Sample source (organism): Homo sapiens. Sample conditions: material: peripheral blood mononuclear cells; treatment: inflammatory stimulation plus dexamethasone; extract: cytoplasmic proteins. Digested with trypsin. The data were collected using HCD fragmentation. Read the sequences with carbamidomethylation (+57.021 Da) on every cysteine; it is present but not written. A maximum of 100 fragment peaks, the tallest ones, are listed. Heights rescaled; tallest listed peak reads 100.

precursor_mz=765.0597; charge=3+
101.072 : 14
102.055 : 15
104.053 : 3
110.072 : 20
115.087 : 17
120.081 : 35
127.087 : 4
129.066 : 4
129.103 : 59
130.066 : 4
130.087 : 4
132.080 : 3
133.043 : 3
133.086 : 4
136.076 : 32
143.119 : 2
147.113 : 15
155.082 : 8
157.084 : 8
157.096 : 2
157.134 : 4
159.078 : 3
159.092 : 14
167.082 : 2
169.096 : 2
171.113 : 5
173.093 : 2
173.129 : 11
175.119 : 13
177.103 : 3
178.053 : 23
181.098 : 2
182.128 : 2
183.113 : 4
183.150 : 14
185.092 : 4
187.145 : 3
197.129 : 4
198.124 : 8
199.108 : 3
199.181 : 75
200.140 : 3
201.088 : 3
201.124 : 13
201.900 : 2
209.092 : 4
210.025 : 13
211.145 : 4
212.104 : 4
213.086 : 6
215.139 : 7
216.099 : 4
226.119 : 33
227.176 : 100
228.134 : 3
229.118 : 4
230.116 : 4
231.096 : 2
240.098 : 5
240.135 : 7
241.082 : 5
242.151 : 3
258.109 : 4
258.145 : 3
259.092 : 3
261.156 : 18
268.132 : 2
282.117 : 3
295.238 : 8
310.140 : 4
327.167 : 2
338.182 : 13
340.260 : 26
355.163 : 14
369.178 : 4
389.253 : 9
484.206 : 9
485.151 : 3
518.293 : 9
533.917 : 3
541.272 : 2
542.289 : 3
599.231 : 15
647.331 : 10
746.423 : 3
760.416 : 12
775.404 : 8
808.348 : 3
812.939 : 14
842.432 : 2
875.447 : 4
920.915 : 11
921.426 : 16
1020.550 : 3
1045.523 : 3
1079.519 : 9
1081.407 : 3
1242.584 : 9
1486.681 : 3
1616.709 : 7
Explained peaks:
- 147.113: y(1) +K
- 261.156: y(2) +N
- 389.253: y(3) +K
- 518.293: y(4) +E
- 647.331: y(5) +E
- 760.416: y(6) +I
- 875.447: y(7) +D
- 1079.519: y(9) +GF
- 1242.584: y(10) +Y
- 1486.681: y(12) +ED
- 808.348: y(13)++ +E
- 920.915: y(15)++ +PQ
- 227.176: b(2) +LL
- 340.260: b(3) +I
- 129.103: y(1)-H2O
- 130.087: y(1)-NH3
- 199.181: a(2)
- 183.150: internal LP-CO
- 198.124: internal PQ-CO
- 201.124: internal DI-CO
- 211.145: internal LP
- 226.119: internal PQ
- 229.118: internal DI
- 230.116: internal QE-CO
- 231.096: internal EE-CO
- 240.098: internal QE-H2O
- 240.135: internal EK-H2O
- 241.082: internal EE-H2O
- 258.109: internal QE
- 258.145: internal EK
- 259.092: internal EE
- 355.163: internal PQE
- 484.206: internal PQEE
- 599.231: internal PQEED
- 101.072: Imm-Q
- 102.055: Imm-E
- 120.081: Imm-F
- 136.076: Imm-Y
Shortlist:
  LLILPQEEDYGFDIEEKNK, probability 0.99
Precursor error: +2.1 ppm; Backbone bonds with an ion: 14 of 18; Organism: Homo sapiens; Order not shown by the fragments: P5-Q6, E8-D9, G11-F12